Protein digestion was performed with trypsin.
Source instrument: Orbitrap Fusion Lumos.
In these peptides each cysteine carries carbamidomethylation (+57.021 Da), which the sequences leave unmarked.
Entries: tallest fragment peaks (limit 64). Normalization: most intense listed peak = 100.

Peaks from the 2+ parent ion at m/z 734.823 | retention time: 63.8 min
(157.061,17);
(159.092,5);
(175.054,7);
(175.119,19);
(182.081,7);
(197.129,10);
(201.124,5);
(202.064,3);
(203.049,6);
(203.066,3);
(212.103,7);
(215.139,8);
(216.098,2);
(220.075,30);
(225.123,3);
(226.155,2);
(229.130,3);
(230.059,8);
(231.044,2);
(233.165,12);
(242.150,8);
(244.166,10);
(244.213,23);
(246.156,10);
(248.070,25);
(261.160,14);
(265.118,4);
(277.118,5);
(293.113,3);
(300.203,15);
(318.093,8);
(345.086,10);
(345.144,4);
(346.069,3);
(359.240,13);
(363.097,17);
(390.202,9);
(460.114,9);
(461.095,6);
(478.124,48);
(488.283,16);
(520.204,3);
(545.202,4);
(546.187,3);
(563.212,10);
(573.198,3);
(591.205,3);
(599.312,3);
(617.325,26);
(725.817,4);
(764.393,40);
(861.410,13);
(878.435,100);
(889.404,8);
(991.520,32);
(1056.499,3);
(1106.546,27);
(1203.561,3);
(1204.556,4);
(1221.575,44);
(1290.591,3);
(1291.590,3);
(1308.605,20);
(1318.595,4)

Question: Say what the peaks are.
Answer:
175.119,y(1)
246.156,y(2)
359.240,y(3)
488.283,y(4)
617.325,y(5)
764.393,y(6)
878.435,y(7)
991.520,y(8)
1106.546,y(9)
1221.575,y(10)
1308.605,y(11)
248.070,b(2)
363.097,b(3)
478.124,b(4)
591.205,b(5)
229.130,y(2)-NH3
599.312,y(5)-H2O
861.410,y(7)-NH3
1203.561,y(10)-H2O
1204.556,y(10)-NH3
1290.591,y(11)-H2O
1291.590,y(11)-NH3
230.059,b(2)-H2O
345.086,b(3)-H2O
460.114,b(4)-H2O
573.198,b(5)-H2O
220.075,a(2)
563.212,a(5)
725.817,p-H2O(2+)
203.066,internal SD
277.118,internal FE
318.093,internal SDD
520.204,internal NFEE

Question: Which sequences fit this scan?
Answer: {"CSDDINFEELAR": "99%"}

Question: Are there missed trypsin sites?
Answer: The peptide contains none.